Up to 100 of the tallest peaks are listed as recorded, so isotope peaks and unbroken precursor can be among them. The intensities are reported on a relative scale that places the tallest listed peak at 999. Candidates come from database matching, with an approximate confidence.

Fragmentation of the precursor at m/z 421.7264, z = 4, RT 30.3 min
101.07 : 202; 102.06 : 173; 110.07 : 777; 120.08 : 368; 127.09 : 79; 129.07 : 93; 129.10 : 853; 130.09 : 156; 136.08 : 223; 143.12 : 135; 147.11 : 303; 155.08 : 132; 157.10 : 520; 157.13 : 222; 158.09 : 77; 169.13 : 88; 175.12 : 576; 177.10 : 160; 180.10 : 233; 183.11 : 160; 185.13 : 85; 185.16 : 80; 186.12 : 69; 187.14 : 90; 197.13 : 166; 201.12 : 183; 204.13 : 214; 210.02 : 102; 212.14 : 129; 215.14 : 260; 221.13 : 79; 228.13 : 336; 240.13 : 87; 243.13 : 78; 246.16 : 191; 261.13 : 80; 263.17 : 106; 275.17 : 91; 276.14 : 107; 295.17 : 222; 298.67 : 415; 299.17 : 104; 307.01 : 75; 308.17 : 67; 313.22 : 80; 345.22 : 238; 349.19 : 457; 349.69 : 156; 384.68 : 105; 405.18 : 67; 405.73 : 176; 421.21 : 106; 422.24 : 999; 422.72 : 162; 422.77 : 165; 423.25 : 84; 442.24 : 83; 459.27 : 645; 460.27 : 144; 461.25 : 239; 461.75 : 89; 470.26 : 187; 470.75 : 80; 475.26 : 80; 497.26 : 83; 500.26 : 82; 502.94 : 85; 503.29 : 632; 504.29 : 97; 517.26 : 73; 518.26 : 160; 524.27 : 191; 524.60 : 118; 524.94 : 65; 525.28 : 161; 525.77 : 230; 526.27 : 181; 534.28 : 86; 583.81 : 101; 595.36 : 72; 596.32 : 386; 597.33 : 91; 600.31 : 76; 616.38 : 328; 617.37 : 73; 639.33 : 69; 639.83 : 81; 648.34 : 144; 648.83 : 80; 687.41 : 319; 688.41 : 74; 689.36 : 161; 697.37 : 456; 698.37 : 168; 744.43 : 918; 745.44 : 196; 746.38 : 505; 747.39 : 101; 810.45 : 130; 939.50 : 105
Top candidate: LM[Oxidation]KEVQEITHNVAR, probability 0.99
Formula: C71H122N22O23S | Monoisotopic mass: 1682.8774 Da | Precursor error: -0.5 ppm | Backbone bonds with an ion: 13 of 13 | Precursor neutral mass: 1682.876 Da | Stretches of unproven order: none
Fragment matches: imm H 110.07, y4 459.27, y1 175.12, b13-H2O^2 746.38, y6^2 349.19, y6 697.37, y5^2 298.67, y5 596.32, y8-H2O^2 461.25, y3 345.22, y9-NH3^2 525.77, imm Q 101.07, y2 246.16, y13^3 524.27, y8^2 470.26, y9-NH3^2+i 526.27, y7^2 405.73, imm E 102.06, y6+i 698.37, b2-CH4SO 197.13, b4 518.26, y6^2+i 349.69, y11^2 648.34, y4+i 460.27, y7 810.45, y13^3+i 524.60, y8 939.50, y5^2+i 299.17, y10^2 583.81, y5+i 597.33, y8-H2O^2+i 461.75, y9^2 534.28, y4-NH3 442.24, b4-H2O 500.26, y11-NH3^2 639.83, y8^2+i 470.75, y12^3 475.26, b2 261.13, y1-NH3 158.09, b5-NH3 600.31, y11-H2O^2 639.33, internal M[Oxidation]KE 405.18, y13^3+2i 524.94

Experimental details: Sample: Homo sapiens. Recorded for this sample: material: ejaculated spermatozoa. For digestion, trypsin was used. Tandem mass spectra were obtained by HCD.